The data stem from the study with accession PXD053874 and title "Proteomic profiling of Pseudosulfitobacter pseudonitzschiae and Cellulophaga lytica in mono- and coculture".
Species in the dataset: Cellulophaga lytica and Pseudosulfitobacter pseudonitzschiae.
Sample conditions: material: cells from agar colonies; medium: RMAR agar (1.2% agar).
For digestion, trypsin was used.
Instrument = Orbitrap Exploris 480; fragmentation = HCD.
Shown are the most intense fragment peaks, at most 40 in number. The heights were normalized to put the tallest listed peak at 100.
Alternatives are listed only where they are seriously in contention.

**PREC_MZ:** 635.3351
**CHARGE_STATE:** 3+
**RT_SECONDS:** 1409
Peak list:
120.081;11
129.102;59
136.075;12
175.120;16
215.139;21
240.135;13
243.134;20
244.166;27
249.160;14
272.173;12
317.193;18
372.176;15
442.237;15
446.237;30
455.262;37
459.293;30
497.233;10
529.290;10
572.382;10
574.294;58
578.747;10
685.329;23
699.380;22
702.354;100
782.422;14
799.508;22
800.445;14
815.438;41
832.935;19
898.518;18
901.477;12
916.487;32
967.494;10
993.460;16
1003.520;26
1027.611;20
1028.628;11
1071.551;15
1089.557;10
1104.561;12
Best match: KSPAAPFTTSTLQQEAAR [confident, 99%]
Mods: none
Chemical formula: C82H134N24O28
Calculated monoisotopic mass: 1902.9799 Da
Precursor error: +1.9 ppm
Matched intensity: 60%
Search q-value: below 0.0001
Organism: Cellulophaga lytica
Order not fixed by the main ion series: K1-A5, P6-F7
Annotation: 120.081 (imm(F)), 175.120 (y1), 215.139 (internal TL), 240.135 (internal PAA), 317.193 (y3), 442.237 (b9-H2O^2+), 446.237 (y4), 455.262 (b5), 574.294 (y5), 685.329 (y6-NH3), 699.380 (b7), 702.354 (y6), 782.422 (b8-H2O), 815.438 (y7), 901.477 (b9), 916.487 (y8), 1003.520 (y9), 1071.551 (b11-H2O), 1089.557 (b11), 1104.561 (y10)